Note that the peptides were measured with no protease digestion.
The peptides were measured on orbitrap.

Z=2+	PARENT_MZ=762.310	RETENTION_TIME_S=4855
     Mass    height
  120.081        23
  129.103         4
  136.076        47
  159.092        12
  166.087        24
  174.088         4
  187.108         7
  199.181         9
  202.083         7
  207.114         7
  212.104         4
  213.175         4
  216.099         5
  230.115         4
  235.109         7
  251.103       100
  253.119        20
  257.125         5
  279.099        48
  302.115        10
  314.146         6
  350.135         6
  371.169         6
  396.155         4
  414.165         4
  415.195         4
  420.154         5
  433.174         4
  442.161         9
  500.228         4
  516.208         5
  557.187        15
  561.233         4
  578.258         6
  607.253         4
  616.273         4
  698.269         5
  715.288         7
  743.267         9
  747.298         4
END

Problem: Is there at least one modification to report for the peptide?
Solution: Modifications to report: none.

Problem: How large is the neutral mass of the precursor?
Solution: Neutral mass = 2 × (m/z − 1.00728) = 1522.605 Da.

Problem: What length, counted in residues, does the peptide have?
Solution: It contains 12 residues.

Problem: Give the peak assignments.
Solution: 120.081 imm(F), 136.076 imm(Y), 159.092 imm(W), 166.087 y(1), 174.088 internal NS-CO, 202.083 internal NS, 212.104 internal QT-H2O, 216.099 internal TN, 230.115 internal QT, 235.109 y(2)-H2O, 251.103 a(2), 253.119 y(2), 257.125 internal QQ, 279.099 b(2), 302.115 internal DW, 314.146 internal GQQ, 350.135 y(3)-NH3, 414.165 a(3), 415.195 internal GQQT, 442.161 b(3), 500.228 internal WGQQ, 557.187 b(4), 578.258 y(5)-H2O, 743.267 b(5)

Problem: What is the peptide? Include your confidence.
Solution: DYYDWGQQTNSF (prob. 0.99)

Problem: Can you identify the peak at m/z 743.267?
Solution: The ion observed at m/z 743.267 is b(5). It represents the first 5 residues (DYYDW), charge 1+.

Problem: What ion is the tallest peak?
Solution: It is a(2) at m/z 251.103: the first 2 residues (DY), charge 1+, minus CO.

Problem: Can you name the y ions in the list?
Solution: y1 and y2.